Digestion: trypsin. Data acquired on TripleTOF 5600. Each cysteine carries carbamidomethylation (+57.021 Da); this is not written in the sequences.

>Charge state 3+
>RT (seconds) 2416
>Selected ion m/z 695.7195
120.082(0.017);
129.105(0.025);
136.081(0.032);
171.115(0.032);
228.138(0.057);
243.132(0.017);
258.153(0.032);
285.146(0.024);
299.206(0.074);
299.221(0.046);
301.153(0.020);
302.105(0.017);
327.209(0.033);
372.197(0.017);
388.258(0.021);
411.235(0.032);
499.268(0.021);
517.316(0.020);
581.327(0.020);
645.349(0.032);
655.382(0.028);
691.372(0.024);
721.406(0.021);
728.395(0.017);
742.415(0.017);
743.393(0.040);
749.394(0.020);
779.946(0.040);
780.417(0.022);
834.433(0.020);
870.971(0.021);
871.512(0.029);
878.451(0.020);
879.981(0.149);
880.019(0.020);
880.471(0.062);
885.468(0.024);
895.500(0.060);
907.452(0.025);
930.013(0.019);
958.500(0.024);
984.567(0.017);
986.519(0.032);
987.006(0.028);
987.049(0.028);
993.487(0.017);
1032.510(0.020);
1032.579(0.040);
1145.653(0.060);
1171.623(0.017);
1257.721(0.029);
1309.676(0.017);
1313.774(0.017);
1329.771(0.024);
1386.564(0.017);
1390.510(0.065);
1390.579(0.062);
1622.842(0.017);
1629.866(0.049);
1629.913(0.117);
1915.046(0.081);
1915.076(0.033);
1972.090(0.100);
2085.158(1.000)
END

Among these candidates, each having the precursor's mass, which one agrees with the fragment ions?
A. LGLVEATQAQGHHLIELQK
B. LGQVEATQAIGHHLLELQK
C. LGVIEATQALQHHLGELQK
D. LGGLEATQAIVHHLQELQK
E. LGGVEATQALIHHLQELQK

Answer: E
Tally of matched b and y ions: 6 for A, 7 for B, 5 for C, 9 for D and 14 for E.

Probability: 99%
Ions assigned:
171.115 → b2
228.138 → b3
301.153 → int(ATQ)
327.209 → b4
388.258 → y3
645.349 → y5
779.946 → y13^2
870.971 → y15-18^2
879.981 → y15^2
895.500 → y7
986.519 → y18^2
1032.579 → y8
1145.653 → y9
1309.676 → b13-18
1329.771 → y11
1629.913 → y14
1915.046 → y17
1972.090 → y18
2085.158 → prec